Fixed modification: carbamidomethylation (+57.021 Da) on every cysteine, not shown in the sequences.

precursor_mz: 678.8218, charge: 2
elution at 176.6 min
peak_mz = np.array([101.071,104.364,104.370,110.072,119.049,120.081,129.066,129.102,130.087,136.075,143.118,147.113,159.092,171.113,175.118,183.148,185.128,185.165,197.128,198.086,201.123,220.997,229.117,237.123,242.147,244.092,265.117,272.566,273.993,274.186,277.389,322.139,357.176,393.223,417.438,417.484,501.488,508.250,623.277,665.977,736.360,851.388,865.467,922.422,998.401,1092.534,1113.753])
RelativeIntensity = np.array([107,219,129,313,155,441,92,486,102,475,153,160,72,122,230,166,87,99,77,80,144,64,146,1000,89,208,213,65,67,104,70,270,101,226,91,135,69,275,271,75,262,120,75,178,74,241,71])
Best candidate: TYGLADIN[Deamidated]DAFR
Confidence in the match: near certain, 99%
Not ruled out: nothing close
Theoretical neutral mass: 1355.6357 Da; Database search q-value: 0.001; Protein match: Chlorophyll synthesis pathway protein BchC (L490_0932, A0ABR4RH52); Location: 310-321; Protein's organism: Bordetella bronchiseptica
Interpreted peaks: y1 +R (175.118), y3 +AF (393.223), y4 +D (508.250), y5 +N[Deamidated] (623.277), y6 +I (736.360), y7 +D (851.388), y8 +A (922.422), y10 +GL (1092.534), b2 +TY (265.117), b3 +G (322.139), a2 (237.123), internal GL-CO (143.118), internal GL (171.113), internal LA (185.128), internal DI-CO (201.123), internal DI (229.117), internal GLAD (357.176), immonium F (120.081), immonium Y (136.075)

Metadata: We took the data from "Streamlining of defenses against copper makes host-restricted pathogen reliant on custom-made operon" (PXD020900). Derived from Bordetella bronchiseptica. The study examines how Bordetella species cope with copper excess. Bacteria grown in Stainer-Scholte medium with or without 2 mM CuSO4 were analysed by shotgun proteomics of soluble and insoluble fractions to find copper-induced proteins. Experimental condition: material: cells; medium: Stainer-Scholte medium. Digestion protease: trypsin. The experiment used Q Exactive as its mass spectrometer.